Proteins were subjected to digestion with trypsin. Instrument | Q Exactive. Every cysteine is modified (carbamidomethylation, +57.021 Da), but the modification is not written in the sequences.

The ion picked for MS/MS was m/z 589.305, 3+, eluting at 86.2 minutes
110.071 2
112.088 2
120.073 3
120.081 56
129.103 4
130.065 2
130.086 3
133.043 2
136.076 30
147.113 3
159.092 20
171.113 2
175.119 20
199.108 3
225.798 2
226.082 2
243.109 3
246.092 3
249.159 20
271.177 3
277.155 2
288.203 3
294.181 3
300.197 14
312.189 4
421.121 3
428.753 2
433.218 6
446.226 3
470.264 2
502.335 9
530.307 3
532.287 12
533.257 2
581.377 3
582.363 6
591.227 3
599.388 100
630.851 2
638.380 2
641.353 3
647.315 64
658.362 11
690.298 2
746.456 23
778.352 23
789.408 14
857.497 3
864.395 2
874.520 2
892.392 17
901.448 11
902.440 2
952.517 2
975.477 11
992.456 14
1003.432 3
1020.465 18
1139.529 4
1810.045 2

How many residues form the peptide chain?
Length: 14 residues.

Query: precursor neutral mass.
Result 1764.893 Da; calc: (m/z − 1.00728) × 3.

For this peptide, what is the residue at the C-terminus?
Arginine, R.

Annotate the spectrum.
y_1 (175.119); y_2 (288.203); y_4 (502.335); y_5 (599.388); y_5++ (300.197); y_6 (746.456); y_7 (874.520); b_3 (433.218); b_4 (532.287); b_5 (647.315); b_6 (778.352); b_7 (892.392); b_8 (1020.465); y_2-NH3 (271.177); y_5-H2O (581.377); y_5-NH3 (582.363); y_7-H2O++ (428.753); b_8-NH3 (1003.432); a_8 (992.456); internal PT-CO (171.113); internal PT (199.108); internal NQ (243.109); internal MN (246.092); internal PTL-H2O (294.181); internal PTL (312.189); imm R-NH3 (112.088); imm F (120.081)

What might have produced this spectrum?
RFEVDMNQFPTLLR (confidence 0.99)

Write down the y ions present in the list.
y1, y2, y4, y5, y6 and y7.

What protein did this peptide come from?
glutathione transferase (LOC101248052, A0A3Q7EQY6), residues 183 to 196.

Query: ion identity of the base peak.
The signal at m/z 599.388 corresponds to y_5, namely the last 5 residues (PTLLR), charge 1+.